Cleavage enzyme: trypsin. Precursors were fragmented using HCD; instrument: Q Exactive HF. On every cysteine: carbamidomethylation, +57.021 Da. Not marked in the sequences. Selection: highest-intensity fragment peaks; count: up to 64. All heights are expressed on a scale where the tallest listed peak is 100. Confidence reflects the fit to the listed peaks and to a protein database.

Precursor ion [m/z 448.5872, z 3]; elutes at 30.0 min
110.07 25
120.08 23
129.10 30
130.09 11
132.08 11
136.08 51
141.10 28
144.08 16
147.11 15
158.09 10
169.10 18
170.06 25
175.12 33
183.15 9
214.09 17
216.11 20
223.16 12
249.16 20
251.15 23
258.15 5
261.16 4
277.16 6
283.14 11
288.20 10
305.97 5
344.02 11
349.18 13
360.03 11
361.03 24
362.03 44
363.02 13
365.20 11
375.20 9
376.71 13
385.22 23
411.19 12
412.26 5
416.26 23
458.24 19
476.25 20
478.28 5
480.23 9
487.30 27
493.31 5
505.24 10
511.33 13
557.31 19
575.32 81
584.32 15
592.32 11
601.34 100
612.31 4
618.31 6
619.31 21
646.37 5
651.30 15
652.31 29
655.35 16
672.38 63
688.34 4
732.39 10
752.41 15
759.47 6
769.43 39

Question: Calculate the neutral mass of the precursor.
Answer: Take the m/z, subtract 1.00728, multiply what remains by 3, and you get 1342.740 Da.

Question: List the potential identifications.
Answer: KM[+15.9949]VTVPANAQIR
Posterior probability: 99%

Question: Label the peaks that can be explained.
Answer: [(175.12, "y1 +R"), (288.20, "y2 +I"), (416.26, "y3 +Q"), (487.30, "y4 +A"), (601.34, "y5 +N"), (769.43, "y7 +PA"), (385.22, "y7^2"), (375.20, "b3 +KM[+15.9949]V"), (476.25, "b4 +T"), (575.32, "b5 +V"), (672.38, "b6 +P"), (158.09, "y1-17"), (584.32, "y5-17"), (752.41, "y7-17"), (376.71, "y7-17^2"), (412.26, "b4-64"), (458.24, "b4-18"), (511.33, "b5-64"), (557.31, "b5-18"), (655.35, "b6-17"), (141.10, "PA-28 internal"), (169.10, "PA internal"), (283.14, "PAN internal")]
Probable co-eluting peptide: IHNINVGNMSSR (3+), giving b2 251.15, y3 349.18, b3 365.20, b4 478.28, y4 480.23, b5 592.32